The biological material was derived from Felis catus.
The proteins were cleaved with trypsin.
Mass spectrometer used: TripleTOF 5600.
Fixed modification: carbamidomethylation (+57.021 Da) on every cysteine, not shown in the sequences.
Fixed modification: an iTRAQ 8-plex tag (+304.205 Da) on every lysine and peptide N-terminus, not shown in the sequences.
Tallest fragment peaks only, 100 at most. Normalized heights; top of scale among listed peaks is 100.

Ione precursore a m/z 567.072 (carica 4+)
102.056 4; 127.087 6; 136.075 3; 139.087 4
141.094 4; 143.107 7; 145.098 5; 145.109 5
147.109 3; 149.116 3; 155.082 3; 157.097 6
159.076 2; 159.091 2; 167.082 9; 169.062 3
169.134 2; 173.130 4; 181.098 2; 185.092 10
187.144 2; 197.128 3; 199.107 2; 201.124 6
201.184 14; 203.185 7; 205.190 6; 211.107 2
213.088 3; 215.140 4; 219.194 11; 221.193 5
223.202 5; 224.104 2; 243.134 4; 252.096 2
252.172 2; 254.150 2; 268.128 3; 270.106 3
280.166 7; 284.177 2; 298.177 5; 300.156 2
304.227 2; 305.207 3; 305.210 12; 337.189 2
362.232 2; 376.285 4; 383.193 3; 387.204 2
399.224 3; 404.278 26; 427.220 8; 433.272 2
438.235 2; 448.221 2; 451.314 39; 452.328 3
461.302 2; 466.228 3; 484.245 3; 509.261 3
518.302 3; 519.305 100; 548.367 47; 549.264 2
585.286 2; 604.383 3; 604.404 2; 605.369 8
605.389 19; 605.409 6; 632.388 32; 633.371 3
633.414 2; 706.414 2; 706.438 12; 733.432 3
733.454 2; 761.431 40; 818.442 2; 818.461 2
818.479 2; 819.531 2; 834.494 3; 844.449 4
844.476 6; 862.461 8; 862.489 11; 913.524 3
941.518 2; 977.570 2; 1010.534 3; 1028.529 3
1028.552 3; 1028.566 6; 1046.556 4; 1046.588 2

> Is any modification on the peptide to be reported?
No, there is none to report.

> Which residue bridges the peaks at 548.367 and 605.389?
A difference of 57.022 is observed; it matches glycine (G), residue mass 57.021.

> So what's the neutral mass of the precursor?
(m/z − 1.00728) × 4 = 2264.259 Da.

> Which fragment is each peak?
451.314 (y1+ +K), 548.367 (y2+ +P), 605.389 (y3+ +G), 706.438 (y4+ +T), 404.278 (b1+ +V), 519.305 (b2+ +D), 632.388 (b3+ +I), 761.431 (b4+ +E), 1046.556 (b7+ +TPS), 844.476 (b5-H2O+), 941.518 (b6-H2O+), 1028.552 (b7-H2O+), 376.285 (a1+), 733.432 (a4+), 127.087 (int(GP-CO)), 155.082 (int(GP)), 157.097 (int(PS-CO)), 159.076 (int(GT)), 167.082 (int(PS-H2O)), 181.098 (int(TP-H2O)), 185.092 (int(PS)), 199.107 (int(TP)), 201.124 (int(SL)), 243.134 (int(IE)), 280.166 (int(PSL-H2O)), 298.177 (int(PSL)), 300.156 (int(LEG)), 399.224 (int(TPSL)), 427.220 (int(PSLE)), 585.286 (int(PSLEGT)), 102.056 (immonium E), 305.210 (whole tag)

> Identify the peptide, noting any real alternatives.
VDIETPSLEGTLTGPK (very high)